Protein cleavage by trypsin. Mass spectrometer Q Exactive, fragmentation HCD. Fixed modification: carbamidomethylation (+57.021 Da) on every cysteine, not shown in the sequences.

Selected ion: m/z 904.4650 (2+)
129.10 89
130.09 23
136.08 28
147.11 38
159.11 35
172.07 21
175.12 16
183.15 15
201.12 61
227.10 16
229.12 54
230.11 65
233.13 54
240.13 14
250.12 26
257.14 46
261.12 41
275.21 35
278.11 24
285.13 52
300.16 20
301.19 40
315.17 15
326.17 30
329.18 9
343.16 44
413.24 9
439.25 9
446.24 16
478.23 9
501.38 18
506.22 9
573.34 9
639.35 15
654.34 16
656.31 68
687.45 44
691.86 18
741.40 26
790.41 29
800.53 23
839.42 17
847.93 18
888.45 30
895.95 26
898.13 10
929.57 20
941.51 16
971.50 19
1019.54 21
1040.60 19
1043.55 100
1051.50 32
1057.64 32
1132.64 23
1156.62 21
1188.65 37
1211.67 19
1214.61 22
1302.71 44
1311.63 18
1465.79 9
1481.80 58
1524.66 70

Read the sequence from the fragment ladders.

Precursor m/z = 904.4650, charge = 2+, neutral mass = 1806.915 Da.

y series, C-terminal end first, starting from the mass of water plus a proton (19.018):
y1 147.11: +128.09 = K
y2 275.21: +128.10 = K
y4 501.38: +226.17 = a gap consistent with L/I + L/I
y? 687.45: +186.07 = possibly W, or A + D, or E + G (order not shown)
y? 800.53: +113.08 = L/I
y? 929.57: +129.04 = E
y? 1057.64: +128.07 = Q
y? 1302.71: +245.07 = possibly M + N (order not shown)
y? 1465.79: +163.08 = Y
What is left from the last y ion to MH+: 342.13 = an open gap

The b series is read from the N-terminus and starts from a proton (1.007):
b2 229.12: +228.11 = possibly D + L/I, or E + V, or M + P (order not shown)
b3 343.16: +114.04 = N
b4 506.22: +163.06 = Y

The steps fix [228.11]NY[245.07]QEL[186.07][226.17]KK, where a mass stands for residues that they leave open. Mass does not tell L from I, so L stands for either.

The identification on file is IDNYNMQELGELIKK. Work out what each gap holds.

ID accounts for the 228.11 gap (calc. 228.111).
NM accounts for the 245.07 gap (calc. 245.083).
GE accounts for the 186.07 gap (calc. 186.064).
LI accounts for the 226.17 gap (calc. 226.168).
Peptide mass: 1806.919 Da (calculated).

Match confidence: 0.99
Matched peaks: y1 (147.11); y2 (275.21); y4 (501.38); y6 (687.45); y7 (800.53); y8 (929.57); y9 (1057.64); y10 (1188.65); y11 (1302.71); y12 (1465.79); y13++ (790.41); y14++ (847.93); b2 (229.12); b3 (343.16); b4 (506.22); y1-H2O (129.10); y1-NH3 (130.09); y9-NH3 (1040.60); y14-NH3++ (839.42); a2 (201.12); a3 (315.17); a4 (478.23); p-NH3++ (895.95); int. ELG (300.16); int. LGEL (413.24); immonium Y (136.08)